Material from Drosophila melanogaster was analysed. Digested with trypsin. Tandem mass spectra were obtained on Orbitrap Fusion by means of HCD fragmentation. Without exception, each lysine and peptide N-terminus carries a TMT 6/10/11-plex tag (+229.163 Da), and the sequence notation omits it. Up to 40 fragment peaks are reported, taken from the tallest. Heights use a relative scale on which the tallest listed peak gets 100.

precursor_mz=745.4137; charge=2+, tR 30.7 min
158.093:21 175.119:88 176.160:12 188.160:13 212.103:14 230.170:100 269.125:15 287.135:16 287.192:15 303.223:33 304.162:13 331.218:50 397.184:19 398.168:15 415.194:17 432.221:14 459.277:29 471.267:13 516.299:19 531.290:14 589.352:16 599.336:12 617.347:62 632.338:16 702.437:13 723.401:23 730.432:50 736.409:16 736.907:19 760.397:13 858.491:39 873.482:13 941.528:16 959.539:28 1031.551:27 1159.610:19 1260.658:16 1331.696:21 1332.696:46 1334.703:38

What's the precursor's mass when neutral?
Taking the proton mass 1.00728 off the m/z and then multiplying by 2 gives 1488.813 Da.

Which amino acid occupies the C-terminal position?
The residue is arginine (R).

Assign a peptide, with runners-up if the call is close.
TQGTLQTVQER (prob. 99%)

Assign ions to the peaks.
y1+: 175.119
y2+: 304.162
y3+: 432.221
y4+: 531.290
y5+: 632.338
y6+: 760.397
y7+: 873.482
y9+: 1031.551
y10+: 1159.610
b1+: 331.218
b2+: 459.277
b3+: 516.299
b4+: 617.347
b5+: 730.432
b6+: 858.491
b7+: 959.539
y1-NH3+: 158.093
y2-NH3+: 287.135
y3-NH3+: 415.194
b4-H2O+: 599.336
b7-H2O+: 941.528
a1+: 303.223
a4+: 589.352
a5+: 702.437
precursor-H2O++: 736.409
precursor-NH3++: 736.907
intact tag: 230.170

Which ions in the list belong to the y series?
y1, y2, y3, y4, y5, y6, y7, y9 and y10.

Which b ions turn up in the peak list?
b1, b2, b3, b4, b5, b6 and b7.

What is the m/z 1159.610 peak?
m/z 1159.610 is y10+: the last 10 residues (QGTLQTVQER), charge 1+.